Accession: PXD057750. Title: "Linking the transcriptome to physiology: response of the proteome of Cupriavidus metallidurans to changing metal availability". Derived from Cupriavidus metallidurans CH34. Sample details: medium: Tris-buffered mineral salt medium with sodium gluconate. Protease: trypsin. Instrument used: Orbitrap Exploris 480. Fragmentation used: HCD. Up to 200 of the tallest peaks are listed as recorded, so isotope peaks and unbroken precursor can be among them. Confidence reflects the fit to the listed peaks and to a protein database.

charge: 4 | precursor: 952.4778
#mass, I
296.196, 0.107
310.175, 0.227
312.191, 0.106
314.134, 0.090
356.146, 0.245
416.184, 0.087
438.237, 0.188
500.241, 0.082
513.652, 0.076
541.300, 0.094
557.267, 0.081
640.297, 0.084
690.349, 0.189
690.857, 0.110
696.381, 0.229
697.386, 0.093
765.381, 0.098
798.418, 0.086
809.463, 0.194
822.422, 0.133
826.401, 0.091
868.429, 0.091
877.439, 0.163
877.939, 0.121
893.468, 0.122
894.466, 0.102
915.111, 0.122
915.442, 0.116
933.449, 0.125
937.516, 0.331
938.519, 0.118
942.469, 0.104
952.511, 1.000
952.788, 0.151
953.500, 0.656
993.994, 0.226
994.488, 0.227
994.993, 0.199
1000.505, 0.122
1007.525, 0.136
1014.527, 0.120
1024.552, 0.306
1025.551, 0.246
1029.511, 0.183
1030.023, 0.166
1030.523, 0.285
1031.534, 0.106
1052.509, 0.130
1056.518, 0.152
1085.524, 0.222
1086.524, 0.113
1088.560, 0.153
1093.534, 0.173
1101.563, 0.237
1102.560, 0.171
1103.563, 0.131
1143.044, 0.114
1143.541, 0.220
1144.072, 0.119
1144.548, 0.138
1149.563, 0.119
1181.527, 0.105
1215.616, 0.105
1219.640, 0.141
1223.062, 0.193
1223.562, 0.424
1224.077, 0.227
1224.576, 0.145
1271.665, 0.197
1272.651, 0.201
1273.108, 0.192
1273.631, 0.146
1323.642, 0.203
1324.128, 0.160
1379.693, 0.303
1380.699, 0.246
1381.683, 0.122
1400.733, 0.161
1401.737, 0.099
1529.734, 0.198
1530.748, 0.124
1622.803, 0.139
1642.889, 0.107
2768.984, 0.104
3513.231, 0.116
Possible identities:
1. VVFNVHIQSPEELEQASEQIEEGLAHLENVQYK, probability 99%
Modifications: none
Calculated mass: 3805.8799 Da
Mass error: +0.6 ppm
Bonds covered: 15 of 32
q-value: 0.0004
Protein: Protein translocase subunit SecA (secA, Q1LIN6)
Protein's organism: Cupriavidus metallidurans
Residues whose order the peaks leave open: V1-H6, P10-E12, L13-E14, S17-I20, G23-L24, L27-V30, Y32-K33
Fragment annotation: 937.516 b8, 1024.552 b9, 1379.693 b12, 1030.523 y8, 1025.551 b9 M+1, 1380.699 b12 M+1, 356.146 internal PEE, 1101.563 y9, 696.381 b6, 310.175 y2, 994.488 y17++ M+1, 993.994 y17++, 994.993 y17++ M+2, 1529.734 y13, 1271.665 y11, 809.463 b7, 690.349 b12++, 438.237 y3, 1029.511 y18++, 1093.534 y19++, 1102.560 y9 M+1, 877.439 y15-NH3++, 1007.525 b9-NH3, 1103.563 y9 M+2, 1530.748 y13 M+1, 893.468 y7, 877.939 y15-NH3++ M+1, 938.519 b8 M+1, 690.857 b12++ M+1, 1031.534 y8 M+1, 894.466 y7 M+1, 765.381 y13++, 697.386 b6 M+1, 314.134 internal SPE